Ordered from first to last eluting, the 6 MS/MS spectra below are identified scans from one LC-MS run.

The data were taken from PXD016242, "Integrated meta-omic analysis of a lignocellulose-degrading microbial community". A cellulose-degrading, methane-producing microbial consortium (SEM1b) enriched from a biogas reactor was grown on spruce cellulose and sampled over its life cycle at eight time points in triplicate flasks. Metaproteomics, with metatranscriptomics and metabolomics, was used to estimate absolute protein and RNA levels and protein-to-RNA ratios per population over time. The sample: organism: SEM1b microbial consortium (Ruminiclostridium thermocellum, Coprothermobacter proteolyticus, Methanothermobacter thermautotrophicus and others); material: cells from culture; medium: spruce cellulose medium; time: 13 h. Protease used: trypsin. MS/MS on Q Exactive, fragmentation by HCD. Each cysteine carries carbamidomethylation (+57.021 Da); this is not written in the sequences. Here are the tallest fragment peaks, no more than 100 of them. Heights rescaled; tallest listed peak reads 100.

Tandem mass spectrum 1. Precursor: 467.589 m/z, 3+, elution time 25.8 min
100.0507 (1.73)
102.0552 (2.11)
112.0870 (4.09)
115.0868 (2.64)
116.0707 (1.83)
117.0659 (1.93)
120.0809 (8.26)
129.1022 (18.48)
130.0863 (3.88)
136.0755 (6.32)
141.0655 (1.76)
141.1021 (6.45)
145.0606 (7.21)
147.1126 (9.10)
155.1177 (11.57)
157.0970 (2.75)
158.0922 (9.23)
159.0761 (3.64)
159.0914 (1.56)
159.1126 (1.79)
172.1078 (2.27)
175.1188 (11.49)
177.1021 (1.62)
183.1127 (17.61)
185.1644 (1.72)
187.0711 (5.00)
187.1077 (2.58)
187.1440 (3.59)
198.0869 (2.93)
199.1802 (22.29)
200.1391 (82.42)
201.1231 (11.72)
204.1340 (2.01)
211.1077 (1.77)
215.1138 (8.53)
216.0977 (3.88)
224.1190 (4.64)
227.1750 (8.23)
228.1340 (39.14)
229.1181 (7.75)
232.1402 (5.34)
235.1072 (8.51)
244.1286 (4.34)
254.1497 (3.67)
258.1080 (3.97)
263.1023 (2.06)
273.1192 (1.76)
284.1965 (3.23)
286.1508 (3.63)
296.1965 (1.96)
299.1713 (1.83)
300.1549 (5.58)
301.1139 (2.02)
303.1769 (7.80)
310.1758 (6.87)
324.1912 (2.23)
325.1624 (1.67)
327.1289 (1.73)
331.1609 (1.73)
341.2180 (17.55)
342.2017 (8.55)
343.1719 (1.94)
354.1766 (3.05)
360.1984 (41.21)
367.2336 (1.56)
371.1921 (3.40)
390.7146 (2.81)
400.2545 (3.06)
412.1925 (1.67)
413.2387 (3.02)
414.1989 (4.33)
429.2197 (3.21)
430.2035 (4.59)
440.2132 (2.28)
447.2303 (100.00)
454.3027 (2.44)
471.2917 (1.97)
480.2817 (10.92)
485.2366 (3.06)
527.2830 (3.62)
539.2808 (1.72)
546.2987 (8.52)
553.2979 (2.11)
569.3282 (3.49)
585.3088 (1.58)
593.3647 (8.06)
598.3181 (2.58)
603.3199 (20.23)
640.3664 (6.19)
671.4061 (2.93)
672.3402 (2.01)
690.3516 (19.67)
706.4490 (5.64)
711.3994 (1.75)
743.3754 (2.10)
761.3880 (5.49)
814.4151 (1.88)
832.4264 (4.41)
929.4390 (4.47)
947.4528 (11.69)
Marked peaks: 112.0870 imm(R-NH3), 117.0659 int SG-CO, 129.1022 int GV-CO, 141.0655 int AS-H2O, 145.0606 int SG, 157.0970 int GV, 158.0922 y1-NH3, 159.0761 int AS, 159.1126 int VS-CO, 175.1188 y1, 187.0711 int DA, 187.1077 int VS, 198.0869 int ASG-H2O, 199.1802 int II-CO, 200.1391 a2, 201.1231 int ID-CO, 211.1077 b2-NH3, 215.1138 y2-NH3, 216.0977 int ASG, 224.1190 y5++, 227.1750 int II, 228.1340 b2, 229.1181 int ID, 232.1402 y2, 244.1286 int SGV, 258.1080 int DAA, 273.1192 int SGAG, 286.1508 y3-NH3, 300.1549 int IDA, 303.1769 y3, 324.1912 b3-NH3, 331.1609 int SGVS, 341.2180 b3, 342.2017 int IID, 343.1719 y4-NH3, 360.1984 y4, 371.1921 int IDAA, 413.2387 int IIDA, 429.2197 y5-H2O, 430.2035 y5-NH3, 447.2303 y5, 454.3027 b4, 546.2987 y6, 569.3282 b5, 585.3088 y7-H2O, 603.3199 y7, 640.3664 b6, 672.3402 y8-H2O, 690.3516 y8, 711.3994 b7, 743.3754 y9-H2O, 761.3880 y9, 814.4151 y10-H2O, 832.4264 y10, 929.4390 y11-H2O, 947.4528 y11
Rank 1: NIIIDAASGVSGAGR - 0.99
PTMs: none; Explained intensity: 76%; Order not shown by the fragments: N1-I2

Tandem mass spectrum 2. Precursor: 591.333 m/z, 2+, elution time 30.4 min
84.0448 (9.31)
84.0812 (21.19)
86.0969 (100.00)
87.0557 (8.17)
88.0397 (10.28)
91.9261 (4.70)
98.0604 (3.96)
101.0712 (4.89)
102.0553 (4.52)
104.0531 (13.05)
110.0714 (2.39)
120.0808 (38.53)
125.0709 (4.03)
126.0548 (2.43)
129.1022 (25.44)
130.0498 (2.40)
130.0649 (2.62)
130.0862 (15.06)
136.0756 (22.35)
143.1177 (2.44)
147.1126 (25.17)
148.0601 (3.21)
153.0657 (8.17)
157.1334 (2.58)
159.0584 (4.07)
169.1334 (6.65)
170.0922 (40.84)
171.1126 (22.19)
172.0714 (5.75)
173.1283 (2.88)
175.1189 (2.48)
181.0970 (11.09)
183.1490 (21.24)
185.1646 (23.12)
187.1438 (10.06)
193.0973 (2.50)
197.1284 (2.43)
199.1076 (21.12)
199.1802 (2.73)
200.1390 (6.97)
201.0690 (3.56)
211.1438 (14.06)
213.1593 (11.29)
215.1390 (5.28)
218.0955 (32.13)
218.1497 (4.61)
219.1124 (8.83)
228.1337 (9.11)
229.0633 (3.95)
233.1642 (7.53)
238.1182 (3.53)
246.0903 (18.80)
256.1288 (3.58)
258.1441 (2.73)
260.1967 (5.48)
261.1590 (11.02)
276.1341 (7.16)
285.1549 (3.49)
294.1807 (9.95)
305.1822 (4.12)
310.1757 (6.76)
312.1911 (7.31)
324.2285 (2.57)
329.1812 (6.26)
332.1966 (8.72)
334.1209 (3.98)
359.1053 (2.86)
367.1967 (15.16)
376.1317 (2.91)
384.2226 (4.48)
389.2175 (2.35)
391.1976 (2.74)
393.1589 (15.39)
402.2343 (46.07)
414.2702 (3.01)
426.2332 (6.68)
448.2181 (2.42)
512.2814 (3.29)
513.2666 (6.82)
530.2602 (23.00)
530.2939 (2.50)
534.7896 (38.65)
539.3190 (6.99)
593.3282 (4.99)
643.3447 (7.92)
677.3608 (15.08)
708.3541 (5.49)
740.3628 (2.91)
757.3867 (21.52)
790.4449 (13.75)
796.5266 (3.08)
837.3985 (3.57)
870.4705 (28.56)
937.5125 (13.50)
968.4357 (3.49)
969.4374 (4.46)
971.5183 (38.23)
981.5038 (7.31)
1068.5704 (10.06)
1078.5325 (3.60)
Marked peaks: 84.0812 imm(K-NH3), 86.0969 imm(L/I), 87.0557 imm(N), 129.1022 y1-H2O, 130.0862 y1-NH3, 136.0756 imm(Y), 147.1126 y1, 183.1490 a2, 211.1438 b2, 294.1807 b3-H2O, 310.1757 y2, 312.1911 b3, 329.1812 int TLN, 367.1967 y3, 391.1976 int NIY, 426.2332 int PTLN, 448.2181 int NIYG, 530.2602 y4, 534.7896 y9++, 539.3190 b5, 643.3447 y5, 740.3628 y6-NH3, 757.3867 y6, 870.4705 y7, 971.5183 y8, 1068.5704 y9
Rank 1: LPTLNIYGYK - 0.99
PTMs: none; Explained intensity: 44%; Order not shown by the fragments: none

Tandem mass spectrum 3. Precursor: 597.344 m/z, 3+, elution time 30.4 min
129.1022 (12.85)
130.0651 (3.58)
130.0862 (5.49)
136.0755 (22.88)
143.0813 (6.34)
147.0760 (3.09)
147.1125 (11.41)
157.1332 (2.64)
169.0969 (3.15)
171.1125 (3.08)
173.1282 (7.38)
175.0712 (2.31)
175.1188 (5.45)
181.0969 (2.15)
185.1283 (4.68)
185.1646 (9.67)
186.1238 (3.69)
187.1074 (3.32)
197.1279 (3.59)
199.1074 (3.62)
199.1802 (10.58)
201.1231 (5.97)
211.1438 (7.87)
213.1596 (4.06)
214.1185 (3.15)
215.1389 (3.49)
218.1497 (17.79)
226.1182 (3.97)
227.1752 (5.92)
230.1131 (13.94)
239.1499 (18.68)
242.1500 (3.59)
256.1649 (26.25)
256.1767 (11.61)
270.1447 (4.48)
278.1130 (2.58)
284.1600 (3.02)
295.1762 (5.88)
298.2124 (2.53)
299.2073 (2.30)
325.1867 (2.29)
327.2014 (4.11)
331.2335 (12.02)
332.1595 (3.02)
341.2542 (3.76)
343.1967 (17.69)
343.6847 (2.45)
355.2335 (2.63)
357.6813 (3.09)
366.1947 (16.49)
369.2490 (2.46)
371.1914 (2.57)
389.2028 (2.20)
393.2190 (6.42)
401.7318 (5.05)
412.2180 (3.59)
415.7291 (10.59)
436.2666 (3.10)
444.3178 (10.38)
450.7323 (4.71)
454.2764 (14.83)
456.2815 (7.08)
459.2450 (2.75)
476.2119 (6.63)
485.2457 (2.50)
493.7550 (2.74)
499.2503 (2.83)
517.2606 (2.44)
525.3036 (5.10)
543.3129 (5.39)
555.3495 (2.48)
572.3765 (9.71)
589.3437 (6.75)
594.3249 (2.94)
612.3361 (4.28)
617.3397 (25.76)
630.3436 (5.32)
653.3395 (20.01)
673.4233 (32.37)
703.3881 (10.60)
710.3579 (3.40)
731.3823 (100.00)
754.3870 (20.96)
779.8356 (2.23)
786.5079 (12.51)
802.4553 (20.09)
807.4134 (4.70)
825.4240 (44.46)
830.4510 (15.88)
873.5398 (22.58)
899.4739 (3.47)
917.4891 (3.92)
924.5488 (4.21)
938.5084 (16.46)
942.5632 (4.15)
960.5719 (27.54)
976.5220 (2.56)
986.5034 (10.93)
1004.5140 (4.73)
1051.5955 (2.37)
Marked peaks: 129.1022 y1-H2O, 130.0862 y1-NH3, 136.0755 imm(Y), 147.0760 int SS-CO, 147.1125 y1, 157.1332 int IA-CO, 169.0969 int VS-H2O, 171.1125 int PT-CO, 175.0712 int SS, 181.0969 int PT-H2O, 185.1283 int IA, 186.1238 int NV-CO, 187.1074 int VS, 197.1279 int LT-H2O, 199.1074 int PT, 199.1802 int LI-CO, 201.1231 y2-NH3, 214.1185 int NV, 215.1389 int LT, 218.1497 y2, 227.1752 int LI, 230.1131 int TQ, 239.1499 b2-NH3, 242.1500 int QL, 256.1767 b2, 278.1130 int YN, 298.2124 int LIA, 325.1867 int LTQ-H2O, 331.2335 y3, 343.1967 int LTQ, 355.2335 int QLI, 357.6813 b6-NH3++, 366.1947 b6++, 389.2028 int SSLT, 415.7291 b7++, 436.2666 b4-H2O, 444.3178 y4, 450.7323 b8-NH3++, 454.2764 b4, 456.2815 int LTQL, 459.2450 b8++, 476.2119 int PTYN, 493.7550 b9-H2O++, 555.3495 y5-NH3, 572.3765 y5, 589.3437 a5, 617.3397 b5, 673.4233 y6, 703.3881 a6, 731.3823 b6, 786.5079 y7, 802.4553 a7, 830.4510 b7, 873.5398 y8, 899.4739 b8-H2O, 917.4891 b8, 942.5632 y9-H2O, 960.5719 y9, 976.5220 a9, 986.5034 b9-H2O, 1004.5140 b9
Rank 1: VRPTYNVSSLTQLIAK - 0.99
PTMs: none; Explained intensity: 70%; Order not shown by the fragments: V1-R2, P3-T4

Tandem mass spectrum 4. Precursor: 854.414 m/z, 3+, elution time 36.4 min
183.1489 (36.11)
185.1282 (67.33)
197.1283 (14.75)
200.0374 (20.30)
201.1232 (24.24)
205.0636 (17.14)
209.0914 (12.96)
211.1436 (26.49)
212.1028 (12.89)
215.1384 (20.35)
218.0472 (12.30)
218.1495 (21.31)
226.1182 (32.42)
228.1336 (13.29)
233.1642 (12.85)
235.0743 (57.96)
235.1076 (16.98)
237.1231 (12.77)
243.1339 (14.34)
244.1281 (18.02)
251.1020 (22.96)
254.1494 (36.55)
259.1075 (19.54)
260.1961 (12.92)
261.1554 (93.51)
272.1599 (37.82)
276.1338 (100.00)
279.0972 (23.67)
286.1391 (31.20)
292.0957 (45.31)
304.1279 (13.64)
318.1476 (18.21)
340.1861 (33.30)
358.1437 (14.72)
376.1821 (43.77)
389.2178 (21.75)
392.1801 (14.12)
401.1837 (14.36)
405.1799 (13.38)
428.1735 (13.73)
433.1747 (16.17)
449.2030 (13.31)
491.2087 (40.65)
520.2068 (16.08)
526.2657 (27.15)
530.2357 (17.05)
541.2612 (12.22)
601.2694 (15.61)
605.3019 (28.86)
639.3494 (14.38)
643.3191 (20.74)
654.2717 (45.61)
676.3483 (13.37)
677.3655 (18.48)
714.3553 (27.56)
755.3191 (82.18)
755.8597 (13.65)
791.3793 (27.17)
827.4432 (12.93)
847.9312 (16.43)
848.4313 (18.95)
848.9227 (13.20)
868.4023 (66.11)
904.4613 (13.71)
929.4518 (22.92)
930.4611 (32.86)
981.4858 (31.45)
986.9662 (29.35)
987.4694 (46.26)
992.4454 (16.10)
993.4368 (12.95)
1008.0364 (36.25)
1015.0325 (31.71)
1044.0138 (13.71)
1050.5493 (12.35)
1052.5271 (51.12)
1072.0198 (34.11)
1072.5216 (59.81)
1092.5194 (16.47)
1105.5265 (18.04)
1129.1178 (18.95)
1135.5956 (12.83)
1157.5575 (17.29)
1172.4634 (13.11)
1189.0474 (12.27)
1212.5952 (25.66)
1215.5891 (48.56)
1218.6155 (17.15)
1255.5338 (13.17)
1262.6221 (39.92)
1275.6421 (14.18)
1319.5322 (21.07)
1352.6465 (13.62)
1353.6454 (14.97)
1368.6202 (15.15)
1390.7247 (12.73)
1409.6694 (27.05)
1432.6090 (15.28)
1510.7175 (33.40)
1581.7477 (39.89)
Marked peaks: 185.1282 b2, 244.1281 y2-NH3, 254.1494 b3-H2O, 261.1554 y2, 272.1599 b3, 286.1391 int GID, 292.0957 int SM[Oxidation]G, 318.1476 int M[Oxidation]GI, 376.1821 y3, 392.1801 int IDY, 401.1837 b4-H2O, 405.1799 int LSM[Oxidation]G, 433.1747 int M[Oxidation]GID, 449.2030 int GIDY, 491.2087 y4, 654.2717 y5, 755.3191 y6, 755.8597 y13++, 791.3793 y14++, 868.4023 y7, 929.4518 y16++, 981.4858 y8, 986.9662 y17++, 987.4694 y17++ M+1, 1052.5271 y9, 1072.0198 y19++, 1072.5216 y19++ M+1, 1189.0474 y21++, 1215.5891 y10, 1352.6465 y11, 1353.6454 y11 M+1, 1409.6694 y12, 1510.7175 y13, 1581.7477 y14
Rank 1: ALSM[Oxidation]GIDYIATGHYAIITYDDNK - 0.99
PTMs: oxidation on M4; Explained intensity: 47%; Order not shown by the fragments: A1-L2, G5-I6, Y8-I9, N22-K23

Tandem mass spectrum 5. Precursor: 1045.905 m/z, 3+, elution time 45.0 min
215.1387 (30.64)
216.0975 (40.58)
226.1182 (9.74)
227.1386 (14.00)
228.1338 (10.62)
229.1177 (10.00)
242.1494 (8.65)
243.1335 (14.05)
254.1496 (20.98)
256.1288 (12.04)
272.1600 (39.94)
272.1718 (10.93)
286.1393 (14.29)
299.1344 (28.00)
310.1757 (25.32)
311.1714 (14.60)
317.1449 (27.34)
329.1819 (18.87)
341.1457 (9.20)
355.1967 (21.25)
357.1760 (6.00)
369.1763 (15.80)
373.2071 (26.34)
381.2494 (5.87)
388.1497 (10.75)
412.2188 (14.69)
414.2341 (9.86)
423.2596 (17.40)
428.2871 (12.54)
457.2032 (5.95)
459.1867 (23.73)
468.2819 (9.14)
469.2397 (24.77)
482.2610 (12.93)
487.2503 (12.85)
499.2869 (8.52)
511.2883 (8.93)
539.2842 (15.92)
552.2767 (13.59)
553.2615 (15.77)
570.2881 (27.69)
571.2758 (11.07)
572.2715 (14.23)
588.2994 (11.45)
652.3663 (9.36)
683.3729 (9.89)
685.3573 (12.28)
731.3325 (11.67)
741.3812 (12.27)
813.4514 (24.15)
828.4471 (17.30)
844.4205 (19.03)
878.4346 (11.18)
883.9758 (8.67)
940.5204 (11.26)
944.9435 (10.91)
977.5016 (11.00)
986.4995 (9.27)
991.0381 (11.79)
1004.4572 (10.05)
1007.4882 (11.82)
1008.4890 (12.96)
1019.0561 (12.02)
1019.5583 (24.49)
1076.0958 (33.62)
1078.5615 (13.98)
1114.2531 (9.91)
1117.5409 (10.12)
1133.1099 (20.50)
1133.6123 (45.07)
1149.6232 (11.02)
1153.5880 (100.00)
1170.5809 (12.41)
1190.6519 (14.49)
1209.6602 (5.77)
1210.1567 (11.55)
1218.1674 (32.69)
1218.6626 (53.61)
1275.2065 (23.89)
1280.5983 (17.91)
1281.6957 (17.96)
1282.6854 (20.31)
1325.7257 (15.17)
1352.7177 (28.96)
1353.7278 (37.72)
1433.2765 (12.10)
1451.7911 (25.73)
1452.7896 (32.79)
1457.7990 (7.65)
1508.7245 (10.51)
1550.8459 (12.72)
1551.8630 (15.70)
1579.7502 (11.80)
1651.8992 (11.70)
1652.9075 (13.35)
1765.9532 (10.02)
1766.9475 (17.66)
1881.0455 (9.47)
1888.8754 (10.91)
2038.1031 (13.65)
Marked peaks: 226.1182 int PAG, 254.1496 b3-H2O, 272.1600 b3, 286.1393 int GID, 299.1344 int TNT-H2O, 310.1757 y2, 311.1714 int ITN-H2O, 317.1449 int TNT, 329.1819 int ITN, 341.1457 int PAGD, 355.1967 b4-H2O, 373.2071 b4, 414.2341 int NTVV, 423.2596 y3, 469.2397 b5-H2O, 487.2503 b5, 570.2881 b6-H2O, 571.2758 b6-NH3, 588.2994 b6, 683.3729 b7-H2O, 685.3573 y5, 741.3812 b8-NH3, 813.4514 y6, 986.4995 b10, 1019.0561 y19++, 1019.5583 y19++ M+1, 1076.0958 b22++, 1133.1099 y21++, 1133.6123 y21++ M+1, 1153.5880 y10, 1209.6602 y23-NH3++, 1210.1567 y23-NH3++ M+1, 1218.1674 y23++, 1218.6626 y23++ M+1, 1281.6957 y11, 1352.7177 y12, 1353.7278 b14-NH3, 1451.7911 y13, 1452.7896 y13 M+1, 1550.8459 y14, 1651.8992 y15, 1652.9075 y15 M+1, 1765.9532 y16, 1766.9475 b18-NH3
Rank 1: SAITNTLGIDLGTLNTVVAKPAGDKFDIYK - 0.99
PTMs: none; Explained intensity: 57%; Order not shown by the fragments: S1-I3, G8-I9, G12-L14, P21-A22, G23-D24, F26-D27, Y29-K30

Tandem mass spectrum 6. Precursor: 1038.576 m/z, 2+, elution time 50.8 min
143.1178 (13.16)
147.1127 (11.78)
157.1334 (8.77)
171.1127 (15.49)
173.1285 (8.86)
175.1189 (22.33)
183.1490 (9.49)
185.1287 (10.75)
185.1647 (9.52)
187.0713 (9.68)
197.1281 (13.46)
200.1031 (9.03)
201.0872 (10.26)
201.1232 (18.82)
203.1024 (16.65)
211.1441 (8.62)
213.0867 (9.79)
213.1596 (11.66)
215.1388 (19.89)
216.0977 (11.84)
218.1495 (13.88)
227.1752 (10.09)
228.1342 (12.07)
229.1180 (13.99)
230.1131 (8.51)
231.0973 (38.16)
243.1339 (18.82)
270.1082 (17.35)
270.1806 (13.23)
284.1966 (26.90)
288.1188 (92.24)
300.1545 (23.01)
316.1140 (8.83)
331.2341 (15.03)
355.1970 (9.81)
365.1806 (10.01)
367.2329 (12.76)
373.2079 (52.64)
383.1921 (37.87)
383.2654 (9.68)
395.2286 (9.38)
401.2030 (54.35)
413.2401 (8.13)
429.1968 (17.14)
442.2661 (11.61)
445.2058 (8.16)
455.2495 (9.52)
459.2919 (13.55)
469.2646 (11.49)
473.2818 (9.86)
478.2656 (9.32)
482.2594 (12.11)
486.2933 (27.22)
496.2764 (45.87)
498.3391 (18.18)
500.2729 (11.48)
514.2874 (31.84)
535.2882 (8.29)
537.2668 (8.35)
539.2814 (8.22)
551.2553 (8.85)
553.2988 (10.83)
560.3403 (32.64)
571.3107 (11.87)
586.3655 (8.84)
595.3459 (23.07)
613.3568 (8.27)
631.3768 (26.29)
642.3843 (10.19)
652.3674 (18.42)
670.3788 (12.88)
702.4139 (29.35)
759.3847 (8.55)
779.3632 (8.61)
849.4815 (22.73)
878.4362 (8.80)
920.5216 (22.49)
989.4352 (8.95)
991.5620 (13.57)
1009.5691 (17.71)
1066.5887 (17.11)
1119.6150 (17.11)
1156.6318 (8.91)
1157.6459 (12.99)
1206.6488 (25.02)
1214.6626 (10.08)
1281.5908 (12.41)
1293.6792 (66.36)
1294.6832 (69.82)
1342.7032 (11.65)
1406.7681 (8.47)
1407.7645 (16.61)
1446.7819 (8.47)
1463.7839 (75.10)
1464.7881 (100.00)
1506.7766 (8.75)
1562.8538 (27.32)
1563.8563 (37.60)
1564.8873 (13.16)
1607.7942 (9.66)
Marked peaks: 143.1178 int GL-CO, 147.1127 y1, 157.1334 int IA-CO, 171.1127 int GL, 185.1287 int IA, 185.1647 int LV-CO, 187.0713 int EG, 200.1031 int GAA, 201.1232 y2-NH3, 203.1024 a2, 213.0867 b2-H2O, 213.1596 int LV, 216.0977 int SGA, 218.1495 y2, 227.1752 int LL, 230.1131 int TQ, 231.0973 b2, 270.1082 b3-H2O, 270.1806 int LVG, 284.1966 int GLL, 288.1188 b3, 300.1545 int EGL, 331.2341 y3, 373.2079 a4, 383.1921 b4-H2O, 383.2654 int GLLV, 401.2030 b4, 413.2401 int EGLL, 442.2661 y4-NH3, 459.2919 y4, 486.2933 a5, 496.2764 b5-H2O, 514.2874 b5, 560.3403 y5, 595.3459 b6-H2O, 613.3568 b6, 631.3768 y6, 642.3843 a7, 652.3674 b7-H2O, 670.3788 b7, 702.4139 y7, 849.4815 y8, 920.5216 y9, 991.5620 y10, 1119.6150 y12, 1206.6488 y13, 1293.6792 y14, 1294.6832 y14 M+1, 1406.7681 y15, 1463.7839 y16, 1464.7881 y16 M+1, 1562.8538 y17, 1563.8563 y17 M+1
Rank 1: TEGLLVGISSGAAAFAATQIAK - 0.99
PTMs: none; Explained intensity: 71%; Order not shown by the fragments: T1-E2, G11-A12